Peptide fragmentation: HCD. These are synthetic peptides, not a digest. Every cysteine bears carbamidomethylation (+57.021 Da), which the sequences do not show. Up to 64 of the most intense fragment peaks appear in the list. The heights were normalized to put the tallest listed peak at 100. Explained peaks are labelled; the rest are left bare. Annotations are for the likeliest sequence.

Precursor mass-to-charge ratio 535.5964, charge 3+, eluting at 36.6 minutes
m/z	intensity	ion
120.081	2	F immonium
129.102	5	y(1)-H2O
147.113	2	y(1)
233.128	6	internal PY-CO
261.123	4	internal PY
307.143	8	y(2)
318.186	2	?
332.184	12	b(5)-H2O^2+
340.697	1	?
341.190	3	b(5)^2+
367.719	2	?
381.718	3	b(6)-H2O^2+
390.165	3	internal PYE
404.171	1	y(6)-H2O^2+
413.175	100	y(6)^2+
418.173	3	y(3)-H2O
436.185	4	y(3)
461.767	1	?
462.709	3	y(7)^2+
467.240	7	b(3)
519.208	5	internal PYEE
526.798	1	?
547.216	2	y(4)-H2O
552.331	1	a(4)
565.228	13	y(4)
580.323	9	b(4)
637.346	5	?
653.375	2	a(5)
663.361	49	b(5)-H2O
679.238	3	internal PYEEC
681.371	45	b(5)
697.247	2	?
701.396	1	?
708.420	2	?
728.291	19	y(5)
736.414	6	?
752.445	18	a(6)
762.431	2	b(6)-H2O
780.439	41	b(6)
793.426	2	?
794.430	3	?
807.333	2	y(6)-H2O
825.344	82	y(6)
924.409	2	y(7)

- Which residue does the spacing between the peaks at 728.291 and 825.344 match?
  The distance between the peaks is 97.053, which fits the residue mass of proline (P), 97.053.

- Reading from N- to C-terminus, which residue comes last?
  Residue: lysine (K).

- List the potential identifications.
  {"RYFLTVPYEECK": "very strong"}

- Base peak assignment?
  m/z 413.175 = y(6)^2+; the last 6 residues (PYEECK), charge 2+.

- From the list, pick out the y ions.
  y1, y2, y3, y4, y5, y6 and y7.